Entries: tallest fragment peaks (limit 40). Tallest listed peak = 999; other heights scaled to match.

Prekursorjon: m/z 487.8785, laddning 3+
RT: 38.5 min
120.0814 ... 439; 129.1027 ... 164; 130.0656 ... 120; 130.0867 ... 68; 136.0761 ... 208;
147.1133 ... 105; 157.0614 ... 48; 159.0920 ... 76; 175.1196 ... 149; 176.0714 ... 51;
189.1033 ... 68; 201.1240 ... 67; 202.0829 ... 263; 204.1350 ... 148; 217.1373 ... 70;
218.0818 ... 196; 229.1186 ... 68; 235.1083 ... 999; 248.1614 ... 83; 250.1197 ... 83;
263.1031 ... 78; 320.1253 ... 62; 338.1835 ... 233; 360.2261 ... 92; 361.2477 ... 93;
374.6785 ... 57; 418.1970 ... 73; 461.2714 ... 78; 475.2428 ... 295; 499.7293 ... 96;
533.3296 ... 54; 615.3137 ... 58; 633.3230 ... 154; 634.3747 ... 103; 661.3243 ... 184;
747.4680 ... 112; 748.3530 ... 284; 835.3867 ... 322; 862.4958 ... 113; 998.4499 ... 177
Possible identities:
1. N(deam)FSNYSSWHYR, high
Formula: C67H84N18O20
Error: +1.9 ppm
Share of listed intensity explained: 63%
Cleavages seen: 8 of 10
Residues the ladder does not order: N1-F2, S3-N4
Fragment annotation: 120.0814: imm. F, 136.0761: imm. Y, 159.0920: imm. W, 175.1196: y1, 202.0829: SN internal, 235.1083: a2, 263.1031: b2, 338.1835: y2, 374.6785: y5^2, 418.1970: y6^2, 475.2428: y3, 499.7293: y7^2, 661.3243: y4, 748.3530: y5, 835.3867: y6, 998.4499: y7

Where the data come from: Species of origin: Homo sapiens. The protein sample was treated with trypsin for digestion. Fragmentation method: HCD.